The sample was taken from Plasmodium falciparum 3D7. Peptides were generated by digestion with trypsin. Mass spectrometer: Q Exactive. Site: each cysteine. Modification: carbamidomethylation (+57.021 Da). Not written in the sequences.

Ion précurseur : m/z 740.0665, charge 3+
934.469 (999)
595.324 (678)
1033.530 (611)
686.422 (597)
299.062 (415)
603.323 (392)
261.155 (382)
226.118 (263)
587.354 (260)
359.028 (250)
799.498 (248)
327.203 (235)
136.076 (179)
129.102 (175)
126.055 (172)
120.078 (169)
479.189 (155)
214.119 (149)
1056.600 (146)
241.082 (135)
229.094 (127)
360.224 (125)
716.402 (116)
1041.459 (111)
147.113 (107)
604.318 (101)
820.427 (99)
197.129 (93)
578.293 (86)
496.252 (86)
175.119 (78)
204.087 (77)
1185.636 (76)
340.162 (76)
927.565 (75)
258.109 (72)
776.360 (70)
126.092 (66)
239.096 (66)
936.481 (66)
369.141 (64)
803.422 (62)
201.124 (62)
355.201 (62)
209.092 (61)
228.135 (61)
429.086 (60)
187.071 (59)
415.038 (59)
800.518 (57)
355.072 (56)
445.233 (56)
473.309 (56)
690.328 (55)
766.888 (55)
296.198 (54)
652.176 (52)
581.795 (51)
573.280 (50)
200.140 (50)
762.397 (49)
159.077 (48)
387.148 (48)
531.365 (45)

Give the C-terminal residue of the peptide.
Lysine, i.e. K.

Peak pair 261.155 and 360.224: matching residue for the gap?
The interval measures 99.069 and matches valine (V), residue mass 99.068.

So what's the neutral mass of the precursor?
Neutral mass = 3 × (m/z − 1.00728) = 2217.178 Da.

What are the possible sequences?
VPVGNQPQNVEEQIVNLVNK (99%)

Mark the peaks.
129.102 y1-H2O+
147.113 y1+
197.129 b2+
200.140 int NL-CO
214.119 int NV
226.118 int QP
228.135 int NL
258.109 int EQ
261.155 y2+
296.198 b3+
327.203 int IVN
340.162 int NQP
360.224 y3+
369.141 int EEQ-H2O
387.148 int EEQ
473.309 y4+
496.252 int PVGNQ
578.293 b6-NH3+
587.354 y5+
595.324 b6+
686.422 y6+
799.498 y7+
803.422 y14-H2O++
820.427 b8+
927.565 y8+
934.469 b9+
1033.530 b10+
1056.600 y9+
1185.636 y10+

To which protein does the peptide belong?
Dynamin homologue (dyn, Q6KF55), residues 146 to 165.

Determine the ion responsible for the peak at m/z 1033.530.
m/z 1033.530, ion b10+, the first 10 residues (VPVGNQPQNV), charge 1+.

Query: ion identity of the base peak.
Ion: b9+. m/z: 934.469. Corresponds to the first 9 residues (VPVGNQPQN), charge 1+.